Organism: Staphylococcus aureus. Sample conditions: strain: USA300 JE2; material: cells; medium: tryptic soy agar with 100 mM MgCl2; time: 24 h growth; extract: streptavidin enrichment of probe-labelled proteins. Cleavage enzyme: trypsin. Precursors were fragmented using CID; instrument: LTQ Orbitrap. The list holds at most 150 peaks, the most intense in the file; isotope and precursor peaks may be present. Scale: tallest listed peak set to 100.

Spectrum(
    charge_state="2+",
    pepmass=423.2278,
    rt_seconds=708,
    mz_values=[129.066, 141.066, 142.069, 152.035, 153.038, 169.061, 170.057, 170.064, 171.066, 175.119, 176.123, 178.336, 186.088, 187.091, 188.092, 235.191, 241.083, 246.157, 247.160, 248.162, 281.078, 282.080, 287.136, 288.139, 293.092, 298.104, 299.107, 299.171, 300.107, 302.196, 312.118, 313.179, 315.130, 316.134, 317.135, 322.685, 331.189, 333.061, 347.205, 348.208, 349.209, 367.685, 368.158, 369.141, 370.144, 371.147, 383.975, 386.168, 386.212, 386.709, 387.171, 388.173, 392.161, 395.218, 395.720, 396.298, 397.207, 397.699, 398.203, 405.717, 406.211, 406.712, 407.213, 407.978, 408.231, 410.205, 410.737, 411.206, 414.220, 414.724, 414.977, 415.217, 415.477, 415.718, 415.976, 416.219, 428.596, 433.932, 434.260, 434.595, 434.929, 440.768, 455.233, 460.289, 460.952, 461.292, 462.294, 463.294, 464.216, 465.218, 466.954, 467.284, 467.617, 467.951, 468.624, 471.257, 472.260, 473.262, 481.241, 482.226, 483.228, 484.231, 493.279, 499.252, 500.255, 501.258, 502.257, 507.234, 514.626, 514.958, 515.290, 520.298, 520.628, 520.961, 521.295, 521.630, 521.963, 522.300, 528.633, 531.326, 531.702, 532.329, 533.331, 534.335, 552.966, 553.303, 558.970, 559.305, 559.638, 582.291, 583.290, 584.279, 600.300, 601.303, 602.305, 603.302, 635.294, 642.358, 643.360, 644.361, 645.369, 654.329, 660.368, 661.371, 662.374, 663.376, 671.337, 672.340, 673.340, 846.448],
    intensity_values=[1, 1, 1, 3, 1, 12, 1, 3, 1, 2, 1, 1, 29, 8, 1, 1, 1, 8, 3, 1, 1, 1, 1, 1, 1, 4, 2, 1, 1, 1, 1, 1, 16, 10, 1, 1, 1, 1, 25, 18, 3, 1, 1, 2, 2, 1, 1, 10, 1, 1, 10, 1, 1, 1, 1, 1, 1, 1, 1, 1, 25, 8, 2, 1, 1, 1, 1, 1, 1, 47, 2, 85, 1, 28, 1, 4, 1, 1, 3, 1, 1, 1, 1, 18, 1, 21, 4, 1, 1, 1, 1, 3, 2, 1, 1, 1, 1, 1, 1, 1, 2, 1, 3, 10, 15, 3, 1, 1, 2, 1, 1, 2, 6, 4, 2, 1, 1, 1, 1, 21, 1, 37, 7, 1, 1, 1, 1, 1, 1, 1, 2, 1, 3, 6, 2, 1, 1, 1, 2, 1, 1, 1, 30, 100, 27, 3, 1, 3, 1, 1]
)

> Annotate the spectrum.
b2-NH3: 169.061
b2-NH3 isotope: 170.064
b2-NH3 2nd isotope: 171.066
y1: 175.119
b2: 186.088
b2 isotope: 187.091
b2 2nd isotope: 188.092
y2: 246.157
y2 isotope: 247.160
y2 2nd isotope: 248.162
a3: 287.136
b3-NH3: 298.104
b3: 315.130
y3: 347.205
b4-H2O: 368.158
b4-NH3: 369.141
b4: 386.168
p-H2O^2: 414.220
int. EALT: 415.217
y4: 460.289
a5: 471.257
b5-H2O: 481.241
b5-NH3: 482.226
b5: 499.252
y5: 531.326
b6-H2O: 582.291
b6: 600.300
y6-H2O: 642.358
y6: 660.368
b7: 671.337

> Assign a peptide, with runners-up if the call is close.
GQEALTAR
ID confidence: 99%

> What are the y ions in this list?
y1, y2, y3, y4, y5 and y6.